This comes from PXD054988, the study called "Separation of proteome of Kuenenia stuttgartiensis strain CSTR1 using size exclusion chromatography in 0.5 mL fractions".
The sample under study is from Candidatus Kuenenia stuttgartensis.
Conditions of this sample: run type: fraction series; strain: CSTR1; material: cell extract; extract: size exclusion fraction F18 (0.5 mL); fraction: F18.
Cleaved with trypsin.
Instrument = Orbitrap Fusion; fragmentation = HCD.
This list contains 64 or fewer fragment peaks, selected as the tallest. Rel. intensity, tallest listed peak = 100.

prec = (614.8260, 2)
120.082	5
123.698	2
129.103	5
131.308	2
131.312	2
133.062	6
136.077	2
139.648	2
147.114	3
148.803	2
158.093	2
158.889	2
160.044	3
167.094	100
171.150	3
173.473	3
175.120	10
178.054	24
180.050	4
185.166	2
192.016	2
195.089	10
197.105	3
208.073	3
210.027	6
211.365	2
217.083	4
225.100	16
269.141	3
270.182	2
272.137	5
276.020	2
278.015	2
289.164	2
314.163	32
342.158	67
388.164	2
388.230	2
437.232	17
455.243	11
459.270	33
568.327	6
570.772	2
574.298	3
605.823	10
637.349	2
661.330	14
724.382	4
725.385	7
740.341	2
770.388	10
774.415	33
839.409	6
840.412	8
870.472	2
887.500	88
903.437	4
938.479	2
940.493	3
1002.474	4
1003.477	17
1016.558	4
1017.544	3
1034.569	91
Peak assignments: y1 (175.120); y2 (289.164); y3 (388.230); y4 (459.270); y5 (574.298); y6 (661.330); y7 (774.415); y8 (887.500); y9 (1034.569); b2 (342.158); b3 (455.243); b4 (568.327); b6 (770.388); b8 (940.493); y1-NH3 (158.093); y2-NH3 (272.137); y8-NH3 (870.472); y9-H2O (1016.558); y9-NH3 (1017.544); b3-H2O (437.232); b5-H2O (637.349); a1 (167.094); a2 (314.163); prec-H2O++ (605.823); F immonium (120.082)
Top hit: H[+57.0215]FILSDAVNR
Confidence: 70%
Competing matches: [+57.0215]-HFILSDAVNR 15%
The site of the modification is ambiguous.
From protein: Putative small heat shock protein (hsp, Q1PVQ3)
Position in protein: 93-102
Organism: Kuenenia stuttgartiensis
Observed mass: 1227.637 Da